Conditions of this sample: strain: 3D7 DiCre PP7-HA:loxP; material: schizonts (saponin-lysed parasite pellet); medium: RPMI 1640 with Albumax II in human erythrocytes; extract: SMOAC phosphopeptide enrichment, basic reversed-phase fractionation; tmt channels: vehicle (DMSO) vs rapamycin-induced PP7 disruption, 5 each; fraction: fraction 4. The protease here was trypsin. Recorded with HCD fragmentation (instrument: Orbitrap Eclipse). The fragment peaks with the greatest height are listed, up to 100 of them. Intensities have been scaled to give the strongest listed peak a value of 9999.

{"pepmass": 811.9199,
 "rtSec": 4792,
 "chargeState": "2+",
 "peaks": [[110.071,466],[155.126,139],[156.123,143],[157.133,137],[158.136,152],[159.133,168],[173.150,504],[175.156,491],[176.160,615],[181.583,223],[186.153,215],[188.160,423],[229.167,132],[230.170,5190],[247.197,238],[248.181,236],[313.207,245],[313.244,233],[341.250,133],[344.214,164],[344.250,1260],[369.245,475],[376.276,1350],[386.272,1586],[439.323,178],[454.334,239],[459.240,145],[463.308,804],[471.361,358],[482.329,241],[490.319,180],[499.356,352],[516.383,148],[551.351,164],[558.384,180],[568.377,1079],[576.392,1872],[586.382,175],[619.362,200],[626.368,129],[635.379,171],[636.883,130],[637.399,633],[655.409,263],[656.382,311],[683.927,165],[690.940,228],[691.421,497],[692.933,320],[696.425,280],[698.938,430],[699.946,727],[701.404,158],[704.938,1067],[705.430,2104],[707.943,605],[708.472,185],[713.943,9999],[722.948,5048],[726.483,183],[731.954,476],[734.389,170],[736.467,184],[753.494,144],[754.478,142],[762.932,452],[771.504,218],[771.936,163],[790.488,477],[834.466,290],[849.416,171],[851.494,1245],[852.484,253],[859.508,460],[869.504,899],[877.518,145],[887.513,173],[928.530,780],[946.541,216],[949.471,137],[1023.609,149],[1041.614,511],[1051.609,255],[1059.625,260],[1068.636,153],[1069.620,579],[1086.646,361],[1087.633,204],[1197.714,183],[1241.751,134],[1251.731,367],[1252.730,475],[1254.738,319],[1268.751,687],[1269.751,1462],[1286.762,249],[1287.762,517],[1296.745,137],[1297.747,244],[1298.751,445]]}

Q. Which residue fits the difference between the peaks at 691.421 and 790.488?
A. With a residue mass of 99.068, valine (V) matches the gap of 99.067.

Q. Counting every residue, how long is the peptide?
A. Its length is 9 residues.

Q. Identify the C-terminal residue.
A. K (lysine).

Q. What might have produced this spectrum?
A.
1. (tmt)-RLS(ph)S(ph)VDLSK(tmt)	high

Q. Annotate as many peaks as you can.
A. 376.276 -> y1 | 463.308 -> y2 | 576.392 -> y3 | 691.421 -> y4 | 790.488 -> y5 | 386.272 -> b1 | 499.356 -> b2 | 558.384 -> y3-H2O | 859.508 -> y6-H3PO4 | 482.329 -> b2-NH3 | 568.377 -> b3-H3PO4 | 949.471 -> b6-H3PO4 | 471.361 -> a2 | 762.932 -> prec-H3PO4++ | 230.170 -> tag ion

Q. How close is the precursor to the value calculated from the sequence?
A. Using the theoretical m/z of 811.9196, one obtains an error of +0.3 ppm.

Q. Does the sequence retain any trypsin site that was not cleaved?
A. 1 missed: after R1.

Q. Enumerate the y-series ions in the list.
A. y1, y2, y3, y4 and y5.

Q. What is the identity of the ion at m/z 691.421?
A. At m/z 691.421 the ion is y4, which denotes the last 4 residues (DLSK), charge 1+.